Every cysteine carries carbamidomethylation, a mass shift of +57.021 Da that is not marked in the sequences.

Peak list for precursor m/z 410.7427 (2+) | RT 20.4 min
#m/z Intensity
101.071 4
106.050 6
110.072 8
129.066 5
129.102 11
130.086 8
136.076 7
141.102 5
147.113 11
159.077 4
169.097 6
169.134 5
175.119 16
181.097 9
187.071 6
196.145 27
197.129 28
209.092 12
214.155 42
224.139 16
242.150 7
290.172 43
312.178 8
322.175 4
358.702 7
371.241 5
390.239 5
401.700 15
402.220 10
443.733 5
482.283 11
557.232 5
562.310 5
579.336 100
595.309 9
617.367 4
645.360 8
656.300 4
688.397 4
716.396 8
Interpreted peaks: 101.071 = a1, 110.072 = immonium H, 141.102 = PA-28 internal, 169.097 = PA internal, 175.119 = y1, 214.155 = a2, 224.139 = b2-18, 242.150 = b2, 290.172 = y5^2+, 312.178 = y2, 322.175 = b3-17, 482.283 = y4, 562.310 = y5-17, 579.336 = y5
ID: QLPAVHR, 0.90
Precursor error: -0.8 ppm
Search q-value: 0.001
Observed mass: 819.471 Da
Residues whose order the peaks leave open: Q1-L2, A4-V5

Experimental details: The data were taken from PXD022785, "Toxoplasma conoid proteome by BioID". The sample material stems from Toxoplasma gondii RH. About 2 billion tachyzoites given 150 µM biotin for 24 h, lysed in RIPA, streptavidin magnetic bead enrichment, on-bead trypsin digestion, C18 desalting; nano-UPLC C18 30-min gradient, Q Exactive DDA top-20 HCD, positive mode. Conditions of this sample: strain: RH Δku80 TATi; material: tachyzoites; treatment: biotin; dose: 150 µM; time: 24 h; medium: ED1 medium in human foreskin fibroblasts; extract: streptavidin pulldown. Digestion of the proteins employed trypsin. Data were collected on Q Exactive.